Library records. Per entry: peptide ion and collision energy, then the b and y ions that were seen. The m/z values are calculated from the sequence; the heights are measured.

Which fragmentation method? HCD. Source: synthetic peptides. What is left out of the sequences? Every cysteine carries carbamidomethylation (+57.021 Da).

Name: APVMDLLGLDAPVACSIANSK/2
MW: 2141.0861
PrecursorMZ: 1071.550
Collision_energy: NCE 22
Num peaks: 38
147.113 2 y1
169.097 3 b2
234.145 12 y2
348.188 18 y3
399.206 11 b4
419.225 36 y4
514.233 22 b5
532.309 7 y5
619.341 18 y6
627.317 49 b6
740.401 98 b7
758.395 3 y15²⁺
779.372 19 y7
797.423 31 b8
814.937 2 y16²⁺
850.409 27 y8
872.451 2 y17²⁺
910.507 60 b9
937.971 7 y18²⁺
949.477 3 y9
987.505 2 y19²⁺
1025.534 52 b10
1036.032 6 y20²⁺
1046.530 100 y10
1096.571 52 b11
1117.567 60 y11
1232.594 83 y12
1292.692 9 b13
1345.678 25 y13
1363.729 5 b14
1402.699 94 y14
1515.784 24 y15
1523.760 3 b15
1610.792 2 b16
1628.868 7 y16
1723.876 4 b17
1743.895 4 y17
1794.913 2 b18

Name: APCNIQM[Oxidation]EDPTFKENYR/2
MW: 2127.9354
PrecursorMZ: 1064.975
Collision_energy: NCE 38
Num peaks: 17
169.097 7 b2
175.119 8 y1
329.128 10 b3
338.182 3 y2
443.171 17 b4
452.225 12 y3
527.769 2 y8²⁺
556.255 10 b5
581.268 9 y4
684.313 3 b6
709.363 7 y5
856.431 6 y6
957.479 2 y7
1054.532 100 y8
1169.559 9 y9
1298.601 6 y10
1445.637 2 y11

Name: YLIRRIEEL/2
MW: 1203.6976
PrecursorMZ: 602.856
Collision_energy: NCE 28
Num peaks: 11
132.102 17 y1
261.145 8 y2
277.155 39 b2
351.724 20 b5²⁺
390.187 4 y3
408.266 7 b6²⁺
464.782 14 y7²⁺
472.787 100 b7²⁺
521.324 5 y8²⁺
537.309 100 b8²⁺
659.372 17 y5

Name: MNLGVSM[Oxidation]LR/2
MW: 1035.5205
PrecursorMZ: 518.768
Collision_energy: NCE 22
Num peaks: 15
175.119 4 y1
246.091 76 b2
288.203 3 y2
311.173 1 y5²⁺
359.175 30 b3
396.226 18 y7²⁺
416.196 6 b4
435.238 4 y3
453.247 12 y8²⁺
515.265 11 b5
522.270 66 y4
621.339 22 y5
678.360 100 y6
791.444 62 y7
905.487 17 y8

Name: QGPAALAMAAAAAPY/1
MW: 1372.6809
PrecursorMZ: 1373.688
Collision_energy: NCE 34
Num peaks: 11
279.134 63 y2
283.140 46 b3
354.177 57 b4
425.214 100 b5
538.298 77 b6
609.336 76 b7
740.376 68 b8
811.413 90 b9
882.450 82 b10
953.487 83 b11
1024.524 56 b12

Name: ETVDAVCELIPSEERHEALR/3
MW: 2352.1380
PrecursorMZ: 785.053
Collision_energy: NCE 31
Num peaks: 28
175.119 8 y1
231.098 8 b2
288.203 1 y2
330.166 1 b3
359.240 6 y3
391.225 2 y6²⁺
445.193 3 b4
455.746 4 y7²⁺
516.230 6 b5
520.268 1 y8²⁺
563.784 1 y9²⁺
612.310 51 y10²⁺
615.298 2 b6
625.342 3 y5
668.852 17 y11²⁺
725.394 22 y12²⁺
775.329 1 b7
781.443 4 y6
789.915 22 y13²⁺
869.931 100 y14²⁺
904.372 1 b8
910.485 4 y7
919.465 43 y15²⁺
954.983 30 y16²⁺
1012.497 42 y17²⁺
1062.031 15 y18²⁺
1112.555 1 y19²⁺
1223.613 3 y10

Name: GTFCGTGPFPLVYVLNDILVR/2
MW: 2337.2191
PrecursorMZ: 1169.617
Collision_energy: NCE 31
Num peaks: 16
175.119 22 y1
274.187 7 y2
387.271 14 y3
500.355 22 y4
615.382 8 y5
707.427 15 y12²⁺
729.425 22 y6
842.509 34 y7
857.998 7 y15²⁺
941.578 31 y8
1104.641 75 y9
1203.710 26 y10
1413.846 100 y12
1560.915 6 y13
1657.968 32 y14
1714.989 34 y15

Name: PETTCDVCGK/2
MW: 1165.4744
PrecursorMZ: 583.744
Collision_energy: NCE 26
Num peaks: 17
147.113 3 y1
204.134 8 y2
227.103 57 b2
328.150 16 b3
364.165 13 y3
429.198 4 b4
463.233 13 y4
470.697 3 y8²⁺
535.218 3 y9²⁺
578.260 7 y5
704.256 9 b6
738.291 16 y6
803.324 5 b7
839.339 27 y7
940.386 100 y8
963.355 4 b8
1069.429 28 y9

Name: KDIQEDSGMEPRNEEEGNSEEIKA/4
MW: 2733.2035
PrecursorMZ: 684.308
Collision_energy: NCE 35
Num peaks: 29
218.150 100 y2
243.140 6 b4²⁺
244.129 22 b2
331.234 32 y3
338.679 4 y6²⁺
357.213 25 b3
365.174 4 b6²⁺
408.690 5 b7²⁺
460.277 21 y4
485.272 21 b4
589.319 18 y5
614.314 13 b5
676.351 39 y6
729.341 28 b6
750.841 5 b13²⁺
790.394 9 y7
801.374 39 y14²⁺
815.362 26 b14²⁺
816.373 10 b7
847.416 16 y8
865.895 14 y15²⁺
873.395 44 b8
879.884 28 b15²⁺
959.926 4 y17²⁺
972.916 8 b17²⁺
976.458 9 y9
1003.442 5 y18²⁺
1004.435 18 b9
1133.478 8 b10

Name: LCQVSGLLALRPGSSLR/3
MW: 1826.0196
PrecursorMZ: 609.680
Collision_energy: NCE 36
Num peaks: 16
175.119 15 y1
274.122 23 b2
386.725 1 y7²⁺
402.181 9 b3
443.267 2 y8²⁺
478.785 7 y9²⁺
501.249 1 b4
519.289 1 y5
535.327 9 y10²⁺
591.870 6 y11²⁺
616.341 20 y6
620.380 25 y12²⁺
663.896 97 y13²⁺
713.430 77 y14²⁺
777.460 100 y15²⁺
857.475 17 y16²⁺

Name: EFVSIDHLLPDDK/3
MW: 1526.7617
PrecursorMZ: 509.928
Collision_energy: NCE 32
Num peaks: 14
147.113 23 y1
262.140 68 y2
277.118 10 b2
377.167 5 y3
419.227 18 y7²⁺
474.219 55 y4
476.740 22 y8²⁺
533.282 15 y9²⁺
576.798 100 y10²⁺
587.304 19 y5
626.333 21 y11²⁺
700.388 13 y6
837.446 7 y7
952.473 11 y8